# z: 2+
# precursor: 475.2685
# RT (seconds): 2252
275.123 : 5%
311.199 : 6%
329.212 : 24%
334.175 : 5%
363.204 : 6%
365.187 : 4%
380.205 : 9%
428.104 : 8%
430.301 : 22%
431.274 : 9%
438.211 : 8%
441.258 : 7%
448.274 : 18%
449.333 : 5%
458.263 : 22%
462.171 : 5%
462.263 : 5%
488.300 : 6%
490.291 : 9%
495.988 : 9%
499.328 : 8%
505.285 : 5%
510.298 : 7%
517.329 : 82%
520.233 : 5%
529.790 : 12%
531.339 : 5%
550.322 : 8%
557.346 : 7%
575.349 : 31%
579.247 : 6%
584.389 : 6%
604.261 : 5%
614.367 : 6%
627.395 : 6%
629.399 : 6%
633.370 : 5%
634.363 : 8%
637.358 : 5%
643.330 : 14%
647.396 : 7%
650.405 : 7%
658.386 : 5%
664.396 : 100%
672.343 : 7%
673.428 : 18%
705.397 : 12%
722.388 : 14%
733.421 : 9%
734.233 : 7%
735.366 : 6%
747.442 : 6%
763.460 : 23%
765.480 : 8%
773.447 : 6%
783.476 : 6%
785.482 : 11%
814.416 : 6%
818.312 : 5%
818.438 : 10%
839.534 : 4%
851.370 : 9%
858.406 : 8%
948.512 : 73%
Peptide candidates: {"GEVFSKLGL": "confident, 99%"}
Calculated mass: 948.5280 Da
Error: -5.9 ppm
Intensity explained: 37%
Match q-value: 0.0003
Measured neutral mass: 948.522 Da
Identified fragments: {"311.199": "int(SKL-H2O)", "329.212": "int(SKL)", "334.175": "int(VFS)", "363.204": "int(FSK)", "430.301": "y4", "462.263": "int(VFSK)", "499.328": "y5-H2O", "517.329": "y5", "520.233": "b5", "664.396": "y6", "763.460": "y7", "818.438": "b8"}

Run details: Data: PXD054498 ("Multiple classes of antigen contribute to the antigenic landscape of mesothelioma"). Species of origin: Homo sapiens. Sample conditions: material: pleural effusion cells; clinical group: epithelioid malignant pleural mesothelioma; extract: HLA class I peptides (W6/32 immunoprecipitation). Digestion protocol: none (no protease). Spectrometer: Bruker Daltonics timsTOF series.